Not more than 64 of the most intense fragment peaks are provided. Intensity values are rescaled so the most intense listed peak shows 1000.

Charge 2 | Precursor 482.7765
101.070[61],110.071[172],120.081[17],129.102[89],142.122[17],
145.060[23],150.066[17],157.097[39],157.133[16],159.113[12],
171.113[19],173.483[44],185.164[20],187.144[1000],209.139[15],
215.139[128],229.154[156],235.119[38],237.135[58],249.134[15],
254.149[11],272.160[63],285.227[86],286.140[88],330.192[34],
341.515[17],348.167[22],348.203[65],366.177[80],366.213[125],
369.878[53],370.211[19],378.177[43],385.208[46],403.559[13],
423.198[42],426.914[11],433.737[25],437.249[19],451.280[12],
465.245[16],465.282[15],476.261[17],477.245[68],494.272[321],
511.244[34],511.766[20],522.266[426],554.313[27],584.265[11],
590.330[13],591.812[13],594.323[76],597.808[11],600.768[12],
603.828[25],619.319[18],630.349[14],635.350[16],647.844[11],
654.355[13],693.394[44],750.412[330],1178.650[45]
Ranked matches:
- TLGVEVHPL | confident, 99%
Formula: C44H73N11O13
Calculated mass: 963.5389 Da
Precursor error: -0.5 ppm
Intensity explained: 61%
Bond coverage: 6 of 8
Observed mass: 963.538 Da
Stretches of unproven order: T1-L2, P8-L9
Ions assigned: H immonium = 110.071, internal-GV-CO = 129.102, internal-GV = 157.097, internal-LG = 171.113, a2 = 187.144, internal-VH-CO = 209.139, b2 = 215.139, y2 = 229.154, internal-HP = 235.119, internal-VH = 237.135, b3-H2O = 254.149, b3 = 272.160, internal-GVE = 286.140, internal-EVH-H2O = 348.167, y3-H2O = 348.203, internal-EVH = 366.177, y3 = 366.213, internal-GVEV = 385.208, internal-VEVH = 465.245, y4 = 465.282, y5 = 594.323, y6 = 693.394, y7 = 750.412

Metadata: The biological material was derived from Homo sapiens. Experimental condition: run type: fraction series; strain: SK-N-MC expressing HLA-A*02:01; material: cells; health: Ewing sarcoma; treatment: untreated; extract: HLA class I peptides (bb7.2 immunoprecipitation); fraction: 10. Keep in mind that nobody digested this sample with a protease before measuring it. Instrument for these spectra: Orbitrap Fusion.